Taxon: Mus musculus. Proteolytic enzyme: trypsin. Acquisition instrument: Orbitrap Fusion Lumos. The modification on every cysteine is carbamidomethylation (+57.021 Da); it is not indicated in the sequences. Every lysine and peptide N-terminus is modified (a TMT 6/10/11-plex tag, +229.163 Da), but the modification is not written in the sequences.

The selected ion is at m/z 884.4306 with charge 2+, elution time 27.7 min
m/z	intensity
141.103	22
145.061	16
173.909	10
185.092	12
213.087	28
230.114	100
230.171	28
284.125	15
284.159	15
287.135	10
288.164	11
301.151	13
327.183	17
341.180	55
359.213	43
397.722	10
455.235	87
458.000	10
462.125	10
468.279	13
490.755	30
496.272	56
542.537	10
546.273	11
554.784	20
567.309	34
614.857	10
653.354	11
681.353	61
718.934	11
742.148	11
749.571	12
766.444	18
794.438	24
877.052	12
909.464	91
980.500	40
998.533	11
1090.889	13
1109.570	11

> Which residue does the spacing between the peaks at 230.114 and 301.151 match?
Gap 71.037: alanine (A), residue mass 71.037.

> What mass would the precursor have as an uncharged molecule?
Take the m/z, subtract 1.00728, multiply what remains by 2, and you get 1766.847 Da.

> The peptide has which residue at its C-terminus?
Asparagine, i.e. N.

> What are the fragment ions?
145.061 is internal SG; 213.087 is y2-NH3; 230.114 is y2; 230.171 is cleaved tag; 284.125 is y3-NH3; 287.135 is internal AQS; 301.151 is y3; 359.213 is b1; 468.279 is a2; 490.755 is b7²⁺; 496.272 is b2; 546.273 is b8-NH3²⁺; 554.784 is b8²⁺; 567.309 is b3; 653.354 is a4; 681.353 is b4; 766.444 is a5; 794.438 is b5; 909.464 is b6; 980.500 is b7

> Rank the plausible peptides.
EHANIDAQSGSQAPN
Probability correct: 99%

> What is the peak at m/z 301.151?
m/z 301.151: y3, the last 3 residues (APN), charge 1+.

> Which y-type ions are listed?
y2 and y3.

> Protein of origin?
NAD-dependent protein deacetylase sirtuin-2 (Sirt2, Q8VDQ8), residues 348 to 362.